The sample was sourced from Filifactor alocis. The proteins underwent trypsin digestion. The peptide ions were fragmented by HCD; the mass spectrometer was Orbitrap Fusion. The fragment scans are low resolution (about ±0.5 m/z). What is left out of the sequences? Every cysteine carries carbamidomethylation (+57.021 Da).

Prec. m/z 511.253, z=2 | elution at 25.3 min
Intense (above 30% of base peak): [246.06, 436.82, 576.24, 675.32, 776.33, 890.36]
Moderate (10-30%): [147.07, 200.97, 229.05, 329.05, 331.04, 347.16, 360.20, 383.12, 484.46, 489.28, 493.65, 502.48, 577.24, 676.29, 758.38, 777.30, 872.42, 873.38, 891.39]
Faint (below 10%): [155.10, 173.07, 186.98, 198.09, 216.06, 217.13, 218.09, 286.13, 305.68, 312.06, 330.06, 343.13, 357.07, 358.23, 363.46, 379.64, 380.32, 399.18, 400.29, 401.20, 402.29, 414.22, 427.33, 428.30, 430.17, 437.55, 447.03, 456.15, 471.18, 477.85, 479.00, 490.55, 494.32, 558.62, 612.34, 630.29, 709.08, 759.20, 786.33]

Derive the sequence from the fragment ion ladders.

The precursor at m/z 511.253 with charge 2+ has a neutral mass of 1020.491 Da.

The y ladder begins at 19.018 (water plus a proton) and is read from the C-terminus:
y1 147.07: +128.05 = K/Q
y3 360.20: +213.13 = a mass that would fit G + R, or N + V
y4 489.28: +129.08 = E
y5 576.24: +86.96 = S
y6 675.32: +99.08 = V
y7 776.33: +101.01 = T
y8 890.36: +114.03 = N
From the final y ion to the full peptide (MH+): 131.14 = M

From these steps alone: MNTVSE(213.13 Da)(K/Q).

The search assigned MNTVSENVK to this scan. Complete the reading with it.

213.13 Da is NV, whose residues add up to 213.111.
Peptide mass: 1020.491 Da (calculated).

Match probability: 99%
Identified fragments:
y1	147.07
a2	218.09
b2-NH3	229.05
b2 or y2	246.06
b3-H2O	329.05
y3-NH3	343.13
b3	347.16
y3	360.20
y8-H2O++	436.82
y4-H2O	471.18
y4	489.28
parent-H2O++	502.48
y5	576.24
y5 isotope	577.24
y6	675.32
y6 isotope	676.29
y7-H2O	758.38
y7	776.33
y7 isotope	777.30
y8-H2O	872.42
y8	890.36
y8 isotope	891.39